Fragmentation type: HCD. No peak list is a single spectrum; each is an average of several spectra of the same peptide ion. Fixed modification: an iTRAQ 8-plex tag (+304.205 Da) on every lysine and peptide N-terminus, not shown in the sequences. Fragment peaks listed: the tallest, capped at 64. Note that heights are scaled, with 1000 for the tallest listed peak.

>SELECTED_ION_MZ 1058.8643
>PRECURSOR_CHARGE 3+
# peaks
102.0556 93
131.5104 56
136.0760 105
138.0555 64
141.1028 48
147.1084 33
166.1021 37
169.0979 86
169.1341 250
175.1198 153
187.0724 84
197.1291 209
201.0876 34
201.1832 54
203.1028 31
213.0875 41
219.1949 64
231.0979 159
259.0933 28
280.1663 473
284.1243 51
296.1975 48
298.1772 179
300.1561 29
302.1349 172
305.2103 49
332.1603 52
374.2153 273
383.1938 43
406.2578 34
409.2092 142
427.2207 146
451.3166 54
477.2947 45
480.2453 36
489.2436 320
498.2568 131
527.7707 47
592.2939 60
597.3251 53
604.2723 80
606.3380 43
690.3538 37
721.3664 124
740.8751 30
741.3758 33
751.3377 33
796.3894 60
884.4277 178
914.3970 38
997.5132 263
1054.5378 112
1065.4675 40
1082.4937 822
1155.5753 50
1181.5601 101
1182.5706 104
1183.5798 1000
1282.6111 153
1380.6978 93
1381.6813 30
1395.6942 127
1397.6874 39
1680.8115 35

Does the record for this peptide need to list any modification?
Yes, list deamidation on N22.

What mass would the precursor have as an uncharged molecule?
Evaluating 3 × (m/z − 1.00728) gives 3173.571 Da.

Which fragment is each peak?
1183.5798 b8
1082.4937 y9
280.1663 internal PVT-H2O
489.2436 y4
374.2153 y3
997.5132 b6
169.1341 internal PV-CO
197.1291 internal PV
298.1772 internal PVT
884.4277 b5
302.1349 internal TEA
231.0979 internal TE
175.1198 y1
1282.6111 y11
427.2207 internal EPVT
498.2568 internal PVTEA
1395.6942 y12
721.3664 b4
1054.5378 b7
136.0760 imm Y
1182.5706 y10 iso1
1181.5601 y10
102.0556 imm E
169.0979 internal PA
187.0724 internal GE
604.2723 y5
597.3251 internal PVTEAV
332.1603 internal PAY
284.1243 internal GEP
1155.5753 a8
305.2103 cleaved tag
141.1028 internal PA-CO
477.2947 b2
606.3380 b3
383.1938 internal GEPV
213.0875 internal TE-H2O
1065.4675 y9-NH3
914.3970 y7
1680.8115 b13
406.2578 b1
201.0876 internal AE
751.3377 y6
203.1028 internal TE-CO
300.1561 internal LGE

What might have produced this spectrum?
TAEDYLGEPVTEAVITVPAYFN[Deamidated]DAQR
Confidence: 99%